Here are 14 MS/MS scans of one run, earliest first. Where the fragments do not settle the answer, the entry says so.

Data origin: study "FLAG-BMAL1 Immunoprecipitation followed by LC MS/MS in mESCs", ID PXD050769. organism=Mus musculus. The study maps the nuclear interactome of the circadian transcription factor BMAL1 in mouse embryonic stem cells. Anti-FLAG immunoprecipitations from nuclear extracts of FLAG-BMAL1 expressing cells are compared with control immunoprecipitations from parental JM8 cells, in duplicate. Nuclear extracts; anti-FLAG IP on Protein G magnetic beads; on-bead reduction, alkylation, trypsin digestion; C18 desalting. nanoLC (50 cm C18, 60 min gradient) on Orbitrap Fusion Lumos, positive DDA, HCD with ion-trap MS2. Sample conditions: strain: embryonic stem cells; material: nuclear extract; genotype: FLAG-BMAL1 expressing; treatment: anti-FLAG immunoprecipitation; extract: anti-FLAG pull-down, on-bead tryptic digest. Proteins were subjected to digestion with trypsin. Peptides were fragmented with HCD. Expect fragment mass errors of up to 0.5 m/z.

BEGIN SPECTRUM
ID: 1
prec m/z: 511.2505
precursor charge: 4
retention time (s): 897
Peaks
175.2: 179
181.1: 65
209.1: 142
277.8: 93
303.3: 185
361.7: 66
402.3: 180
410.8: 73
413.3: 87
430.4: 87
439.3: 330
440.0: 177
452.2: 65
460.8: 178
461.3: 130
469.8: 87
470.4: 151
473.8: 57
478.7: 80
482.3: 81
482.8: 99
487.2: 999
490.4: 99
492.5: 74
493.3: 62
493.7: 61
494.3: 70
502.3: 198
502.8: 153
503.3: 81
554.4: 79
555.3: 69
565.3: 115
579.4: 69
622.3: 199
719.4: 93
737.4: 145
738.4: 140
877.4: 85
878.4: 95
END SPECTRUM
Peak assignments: 175.2 [y1]; 469.8 [y9++]; 209.1 [b2]; 452.2 [b5-H2O]; 878.4 [b9-H3PO4]; 440.0 [b9-H3PO4++]; 181.1 [a2]; 487.2 [parent-H3PO4++++]
Rank 1: HASSSPES[Phospho]LKPTPAPGSRR, 25%; alternatively HASSSPESLKPTPAPGS[Phospho]RR, 25%; alternatively HASSSPESLKPT[Phospho]PAPGSRR, 15%; alternatively HASSS[Phospho]PESLKPTPAPGSRR, 5%

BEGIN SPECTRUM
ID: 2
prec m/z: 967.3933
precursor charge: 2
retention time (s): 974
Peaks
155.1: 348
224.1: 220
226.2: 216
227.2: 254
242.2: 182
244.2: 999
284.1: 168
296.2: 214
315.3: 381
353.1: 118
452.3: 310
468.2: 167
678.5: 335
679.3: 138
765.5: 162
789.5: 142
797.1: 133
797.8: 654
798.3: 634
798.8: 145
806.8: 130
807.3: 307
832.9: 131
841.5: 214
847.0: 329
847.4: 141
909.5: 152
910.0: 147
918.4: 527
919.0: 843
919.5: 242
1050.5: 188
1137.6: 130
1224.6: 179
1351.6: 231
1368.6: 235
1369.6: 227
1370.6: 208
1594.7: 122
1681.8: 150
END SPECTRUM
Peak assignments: 244.2 [y2]; 315.3 [y3]; 452.3 [y4]; 678.5 [y6]; 765.5 [y7]; 798.3 [y15++]; 847.0 [y16++]; 155.1 [b2]; 242.2 [b3]; 468.2 [b5]; 226.2 [y2-H2O]; 227.2 [y2-NH3]; 1050.5 [y10-H3PO4]; 1137.6 [y11-H3PO4]; 1224.6 [y12-H3PO4]; 1368.6 [y14-H3PO4]; 789.5 [y15-H2O++]; 1594.7 [y16-H3PO4]; 797.8 [y16-H3PO4++]; 1681.8 [y17-H3PO4]; 841.5 [y17-H3PO4++]; 224.1 [b3-H2O]; 797.1 [b17-H3PO4++]; 918.4 [parent-H3PO4++]; 679.3 [y6 iso1]; 1369.6 [y14-H3PO4 iso1]
Rank 1: GPSPEGSSSSES[Phospho]SPEHAPK, 45%; alternatively GPSPEGSSSS[Phospho]ESSPEHAPK, 20%; alternatively GPSPEGSSSSESS[Phospho]PEHAPK, 15%; alternatively GPSPEGSSS[Phospho]SESSPEHAPK, 10%

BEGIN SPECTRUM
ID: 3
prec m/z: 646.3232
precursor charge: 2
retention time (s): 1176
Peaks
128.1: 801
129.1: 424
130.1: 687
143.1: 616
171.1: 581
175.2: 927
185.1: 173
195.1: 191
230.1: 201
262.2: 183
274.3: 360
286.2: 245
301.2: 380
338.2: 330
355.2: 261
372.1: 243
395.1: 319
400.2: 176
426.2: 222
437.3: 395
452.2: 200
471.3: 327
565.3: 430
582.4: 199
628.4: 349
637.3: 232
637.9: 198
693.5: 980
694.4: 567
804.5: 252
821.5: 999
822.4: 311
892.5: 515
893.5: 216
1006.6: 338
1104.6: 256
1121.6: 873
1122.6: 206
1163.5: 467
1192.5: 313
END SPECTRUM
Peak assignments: 175.2 [y1]; 274.3 [y2]; 437.3 [y3]; 565.3 [y4]; 693.5 [y5]; 821.5 [y6]; 892.5 [y7]; 1006.6 [y8]; 1121.6 [y9]; 1192.5 [y10]; 171.1 [b2]; 286.2 [b3]; 400.2 [b4]; 471.3 [b5]; 804.5 [y6-NH3]; 1104.6 [y9-NH3]; 582.4 [b6-NH3]; 143.1 [a2]; 372.1 [a4]; 637.3 [parent-H2O++]; 694.4 [y5 iso1]; 822.4 [y6 iso1]; 893.5 [y7 iso1]; 1122.6 [y9 iso1]
Rank 1: VAN[Deamidated]NAQQQYVR, 95%
Mass error: +0.1 ppm
Matched intensity: 66%
Residues the ladder does not order: none

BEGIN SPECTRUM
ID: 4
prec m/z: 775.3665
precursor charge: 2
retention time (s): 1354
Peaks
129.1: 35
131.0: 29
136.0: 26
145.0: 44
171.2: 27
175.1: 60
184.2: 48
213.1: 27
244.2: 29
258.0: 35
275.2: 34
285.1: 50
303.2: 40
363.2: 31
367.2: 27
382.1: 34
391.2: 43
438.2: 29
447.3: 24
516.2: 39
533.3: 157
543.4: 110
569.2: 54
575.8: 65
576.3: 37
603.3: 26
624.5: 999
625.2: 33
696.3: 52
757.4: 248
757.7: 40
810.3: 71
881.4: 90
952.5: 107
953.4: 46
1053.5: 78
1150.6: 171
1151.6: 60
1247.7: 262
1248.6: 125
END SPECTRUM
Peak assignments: 175.1 [y1]; 533.3 [y5]; 696.3 [y6]; 810.3 [y7]; 881.4 [y8]; 952.5 [y9]; 1053.5 [y10]; 1150.6 [y11]; 575.8 [y11++]; 1247.7 [y12]; 624.5 [y12++]; 145.0 [b2]; 303.2 [b4]; 244.2 [y2-H2O]; 516.2 [y5-NH3]; 184.2 [b3-H2O]; 285.1 [b4-H2O]; 382.1 [b5-H2O]; 275.2 [a4]; 136.0 [Y immonium]; 953.4 [y9 iso1]; 1151.6 [y11 iso1]; 1248.6 [y12 iso1]
Rank 1: GSGTPPTAANYPSSSR, 99%
Mass error: +1.0 ppm
Matched intensity: 76%
Cleavage: one end was not made by the enzyme
Residues the ladder does not order: G1-S2, G3-T4, P12-S15

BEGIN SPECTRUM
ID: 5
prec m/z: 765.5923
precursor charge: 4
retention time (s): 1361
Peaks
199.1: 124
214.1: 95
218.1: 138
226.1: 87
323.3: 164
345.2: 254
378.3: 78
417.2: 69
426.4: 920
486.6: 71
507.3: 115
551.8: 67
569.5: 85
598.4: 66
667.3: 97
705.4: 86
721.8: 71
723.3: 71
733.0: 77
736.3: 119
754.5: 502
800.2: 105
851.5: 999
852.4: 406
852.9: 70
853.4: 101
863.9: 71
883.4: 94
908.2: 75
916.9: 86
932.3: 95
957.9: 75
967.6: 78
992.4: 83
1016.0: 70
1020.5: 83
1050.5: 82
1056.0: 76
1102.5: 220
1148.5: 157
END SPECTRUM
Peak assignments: 345.2 [y3]; 754.5 [y7]; 851.5 [y8]; 426.4 [y8++]; 218.1 [b2]; 1020.5 [b9]; 1148.5 [b10]; 916.9 [b17++]; 1050.5 [b10-H3PO4]; 1016.0 [b19-H2O++]; 1056.0 [b20-H3PO4++]; 992.4 [a9]; 932.3 [b18-H3PO4++ or b26-H2O+++]; 852.4 [y8 iso1]
Rank 1: GC[Carbamidomethyl]SPPKS[Phospho]PEKPPQSTSSESC[Carbamidomethyl]PPSPQPTK, 45%; alternatively GC[Carbamidomethyl]S[Phospho]PPKSPEKPPQSTSSESC[Carbamidomethyl]PPSPQPTK, 25%

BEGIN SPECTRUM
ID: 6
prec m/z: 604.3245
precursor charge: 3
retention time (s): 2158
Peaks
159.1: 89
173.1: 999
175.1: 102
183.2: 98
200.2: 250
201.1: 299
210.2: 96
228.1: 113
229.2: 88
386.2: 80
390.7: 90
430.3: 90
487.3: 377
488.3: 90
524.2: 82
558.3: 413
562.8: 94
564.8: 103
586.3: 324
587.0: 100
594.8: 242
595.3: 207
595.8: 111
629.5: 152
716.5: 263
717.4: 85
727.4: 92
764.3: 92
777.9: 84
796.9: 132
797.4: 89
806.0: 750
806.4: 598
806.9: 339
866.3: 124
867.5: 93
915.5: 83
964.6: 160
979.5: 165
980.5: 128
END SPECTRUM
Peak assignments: 175.1 [y1]; 159.1 [y3++]; 430.3 [y4]; 487.3 [y5]; 558.3 [y6]; 629.5 [y7]; 716.5 [y8]; 564.8 [y12++]; 777.9 [y16++]; 806.0 [y17++]; 201.1 [b2]; 586.3 [b6]; 390.7 [b8++]; 964.6 [b10]; 228.1 [y2-H2O]; 796.9 [y17-H2O++]; 183.2 [b2-H2O]; 173.1 [a2]; 488.3 [y5 iso1]; 717.4 [y8 iso1]
Rank 1: SLGTARPPPSMSAAGLAAR, 99%
Mass error: -0.2 ppm
Matched intensity: 60%
Cleavage: one end was not made by the enzyme
Residues the ladder does not order: S1-L2, T4-R6, P9-S10

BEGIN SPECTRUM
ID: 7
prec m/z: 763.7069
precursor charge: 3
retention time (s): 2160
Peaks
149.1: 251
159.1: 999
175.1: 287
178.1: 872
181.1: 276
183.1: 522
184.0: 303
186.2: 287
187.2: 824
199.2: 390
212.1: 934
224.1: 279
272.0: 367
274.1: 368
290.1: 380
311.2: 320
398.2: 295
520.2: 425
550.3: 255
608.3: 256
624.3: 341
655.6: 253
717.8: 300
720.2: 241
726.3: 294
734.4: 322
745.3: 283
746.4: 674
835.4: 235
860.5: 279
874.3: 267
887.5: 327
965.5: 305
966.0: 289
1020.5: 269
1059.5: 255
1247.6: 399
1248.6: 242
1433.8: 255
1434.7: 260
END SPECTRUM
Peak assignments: no assignments
Rank 1: no reliable match

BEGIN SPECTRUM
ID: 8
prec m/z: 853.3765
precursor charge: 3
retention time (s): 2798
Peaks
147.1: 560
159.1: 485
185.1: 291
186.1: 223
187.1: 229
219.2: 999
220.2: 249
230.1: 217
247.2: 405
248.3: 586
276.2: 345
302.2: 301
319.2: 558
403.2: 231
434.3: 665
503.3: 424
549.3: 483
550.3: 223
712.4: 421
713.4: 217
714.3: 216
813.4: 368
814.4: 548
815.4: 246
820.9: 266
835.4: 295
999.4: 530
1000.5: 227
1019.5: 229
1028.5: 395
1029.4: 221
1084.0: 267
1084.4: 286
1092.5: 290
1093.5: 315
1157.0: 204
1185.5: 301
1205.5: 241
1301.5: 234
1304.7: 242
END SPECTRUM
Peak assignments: 147.1 [y1]; 248.3 [y2]; 319.2 [y3]; 434.3 [y4]; 549.3 [y5]; 712.4 [y6]; 813.4 [y7]; 999.4 [y8]; 1185.5 [y10]; 1028.5 [y18++]; 1092.5 [y19++]; 1157.0 [y20++]; 247.2 [b2]; 503.3 [b4]; 230.1 [y2-H2O]; 302.2 [y3-NH3]; 1019.5 [y18-H2O++]; 219.2 [a2]; 159.1 [W immonium]; 550.3 [y5 iso1]; 713.4 [y6 iso1]; 1000.5 [y8 iso1]
Rank 1: VFKQYANDNGVDGEWTYDDATK with a sodium ion in place of a proton (+21.982 Da); the site is not settled, 90%

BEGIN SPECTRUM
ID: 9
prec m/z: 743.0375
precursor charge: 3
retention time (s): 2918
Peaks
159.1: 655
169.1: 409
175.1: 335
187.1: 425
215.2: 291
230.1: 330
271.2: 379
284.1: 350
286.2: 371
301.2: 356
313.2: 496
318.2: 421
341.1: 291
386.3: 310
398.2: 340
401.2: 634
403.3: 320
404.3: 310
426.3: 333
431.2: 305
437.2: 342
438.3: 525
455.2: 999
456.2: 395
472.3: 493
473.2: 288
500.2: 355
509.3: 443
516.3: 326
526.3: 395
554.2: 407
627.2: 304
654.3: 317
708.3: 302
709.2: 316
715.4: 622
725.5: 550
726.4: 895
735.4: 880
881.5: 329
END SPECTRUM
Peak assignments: 715.4 [y13++]; 187.1 [b2]; 341.1 [b4]; 735.4 [b14++]; 159.1 [a2]
Rank 1: GEGPELDVNM[Oxidation]PKADVDISVPK as its M+1 isotope, 25%; alternatively GDSGPKGEKGEIGSPGFTGPAGPK, 15%

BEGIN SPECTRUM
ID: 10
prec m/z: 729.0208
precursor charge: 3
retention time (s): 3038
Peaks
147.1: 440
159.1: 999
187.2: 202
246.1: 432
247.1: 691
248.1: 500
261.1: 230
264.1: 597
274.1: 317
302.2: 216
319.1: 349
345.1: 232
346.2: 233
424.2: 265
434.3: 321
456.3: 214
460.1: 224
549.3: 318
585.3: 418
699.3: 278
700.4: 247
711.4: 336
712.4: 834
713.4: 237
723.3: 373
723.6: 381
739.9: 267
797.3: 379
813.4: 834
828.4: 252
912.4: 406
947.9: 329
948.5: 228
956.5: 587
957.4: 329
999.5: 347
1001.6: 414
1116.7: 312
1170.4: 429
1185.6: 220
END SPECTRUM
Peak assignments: 147.1 [y1]; 261.1 [y2]; 424.2 [y3]; 700.4 [y5]; 1001.6 [y8]; 1116.7 [y9]; 456.3 [b4]; 585.3 [b5]; 699.3 [b6]; 828.4 [b7]; 956.5 [b8]; 723.3 [parent-H2O+++]; 957.4 [b8 iso1]
Rank 1: GREIENEQIN[Deamidated]GPFYLYNK, 95%
Mass error: -3.7 ppm
Matched intensity: 29%
Residues the ladder does not order: G1-I4, G11-F13, Y14-L15

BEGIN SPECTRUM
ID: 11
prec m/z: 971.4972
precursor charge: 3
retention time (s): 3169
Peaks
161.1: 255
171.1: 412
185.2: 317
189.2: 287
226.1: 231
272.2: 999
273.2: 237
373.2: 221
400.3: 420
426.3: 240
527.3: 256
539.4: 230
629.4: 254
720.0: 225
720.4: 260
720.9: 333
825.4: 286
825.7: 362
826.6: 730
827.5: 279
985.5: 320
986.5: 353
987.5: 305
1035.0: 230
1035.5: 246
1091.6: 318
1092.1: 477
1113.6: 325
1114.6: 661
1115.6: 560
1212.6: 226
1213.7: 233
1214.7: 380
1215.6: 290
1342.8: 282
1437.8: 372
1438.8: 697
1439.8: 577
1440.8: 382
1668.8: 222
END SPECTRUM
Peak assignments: 272.2 [y2]; 400.3 [y3]; 629.4 [y5]; 985.5 [y8]; 1114.6 [y9]; 1213.7 [y10]; 1438.8 [y13]; 720.4 [y13++]; 189.2 [b2]; 171.1 [b2-H2O]; 373.2 [b4-H2O]; 1342.8 [b14-H2O]; 1035.5 [b21-H2O++]; 161.1 [a2]; 825.4 [y7 or y15-H2O++]; 1115.6 [y9 iso1]; 1439.8 [y13 iso1]
Rank 1: TSTTNGGILTVSIDNPGAVQ[Deamidated]C[Carbamidomethyl]PVTQKPR, 45%; alternatively TSTTNGGILTVSIDNPGAVQC[Carbamidomethyl]PVTQ[Deamidated]KPR, 15%; alternatively TSTTN[Deamidated]GGILTVSIDNPGAVQC[Carbamidomethyl]PVTQKPR, 10%; alternatively TSTTNGGILTVSIDN[Deamidated]PGAVQC[Carbamidomethyl]PVTQKPR, 5%

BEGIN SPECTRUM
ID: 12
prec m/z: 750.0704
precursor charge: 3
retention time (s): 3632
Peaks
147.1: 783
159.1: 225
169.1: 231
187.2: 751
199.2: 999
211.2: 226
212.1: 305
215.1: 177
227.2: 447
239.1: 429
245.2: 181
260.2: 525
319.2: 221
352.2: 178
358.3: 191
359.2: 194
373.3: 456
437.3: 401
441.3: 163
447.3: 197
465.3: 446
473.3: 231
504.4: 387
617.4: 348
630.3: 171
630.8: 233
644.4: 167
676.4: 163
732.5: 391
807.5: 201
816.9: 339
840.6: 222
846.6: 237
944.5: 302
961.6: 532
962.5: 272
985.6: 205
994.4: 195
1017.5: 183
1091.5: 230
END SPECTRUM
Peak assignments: 147.1 [y1]; 260.2 [y2]; 373.3 [y3]; 187.2 [y3++]; 504.4 [y4]; 617.4 [y5]; 732.5 [y6]; 630.8 [y17+++]; 358.3 [b3]; 961.6 [a8]; 994.4 [b18++ or y18++]
Rank 1: FIPFSRLQSGSASHDIMLIK as its M+1 isotope, 90%
Matched intensity: 38%
Residues the ladder does not order: F1-P3, F4-H14

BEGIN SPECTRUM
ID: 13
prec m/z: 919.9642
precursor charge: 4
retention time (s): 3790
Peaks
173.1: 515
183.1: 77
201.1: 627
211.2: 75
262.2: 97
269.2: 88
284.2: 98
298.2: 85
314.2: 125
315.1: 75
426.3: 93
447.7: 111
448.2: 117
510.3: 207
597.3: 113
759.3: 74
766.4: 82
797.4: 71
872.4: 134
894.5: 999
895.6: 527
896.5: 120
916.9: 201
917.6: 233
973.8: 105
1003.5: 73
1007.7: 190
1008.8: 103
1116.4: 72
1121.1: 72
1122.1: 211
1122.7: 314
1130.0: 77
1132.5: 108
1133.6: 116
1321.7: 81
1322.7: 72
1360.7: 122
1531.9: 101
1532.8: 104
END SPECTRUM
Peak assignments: 284.2 [y2]; 510.3 [y4]; 597.3 [y5]; 797.4 [y7]; 894.5 [y8]; 447.7 [y8++]; 1007.7 [y9]; 1321.7 [y12]; 1531.9 [y14]; 766.4 [y14++]; 1532.8 [y27++]; 201.1 [b2]; 314.2 [b3]; 183.1 [b2-H2O]; 173.1 [a2]; 895.6 [y8 iso1]; 1008.8 [y9 iso1]; 1322.7 [y12 iso1]
Rank 1: SLLPNSSQDELMEVEKSEQPLSQVLPSLSPEHK as its M+1 isotope, 40%; alternatively SLLPN[Deamidated]SSQDELMEVEKSEQPLSQVLPSLSPEHK, 30%; alternatively SLLPNSSQDELMEVEKSEQ[Deamidated]PLSQVLPSLSPEHK, 10%; alternatively SLLPNSSQ[Deamidated]DELMEVEKSEQPLSQVLPSLSPEHK, 5%

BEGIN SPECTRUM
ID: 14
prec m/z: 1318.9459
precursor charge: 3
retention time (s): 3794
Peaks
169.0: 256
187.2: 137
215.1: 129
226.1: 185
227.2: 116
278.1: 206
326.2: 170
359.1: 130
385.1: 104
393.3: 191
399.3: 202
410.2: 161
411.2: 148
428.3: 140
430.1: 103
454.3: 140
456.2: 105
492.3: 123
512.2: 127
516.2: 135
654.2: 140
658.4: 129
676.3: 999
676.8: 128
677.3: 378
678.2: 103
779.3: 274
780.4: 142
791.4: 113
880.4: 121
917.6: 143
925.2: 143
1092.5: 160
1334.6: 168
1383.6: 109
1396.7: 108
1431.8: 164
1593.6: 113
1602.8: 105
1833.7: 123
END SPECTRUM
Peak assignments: 779.3 [y21+++]; 215.1 [b4++]; 393.3 [b7++]; 1383.6 [b26++]; 654.2 [b6-H2O]
Rank 1: AELDNELM[Oxidation]EGKVQSGMGLILQGYESGSEEEGEIHEK as its M+3 isotope, 35%; alternatively AELDNELMEGKVQSGM[Oxidation]GLILQGYESGSEEEGEIHEK as its M+3 isotope, 20%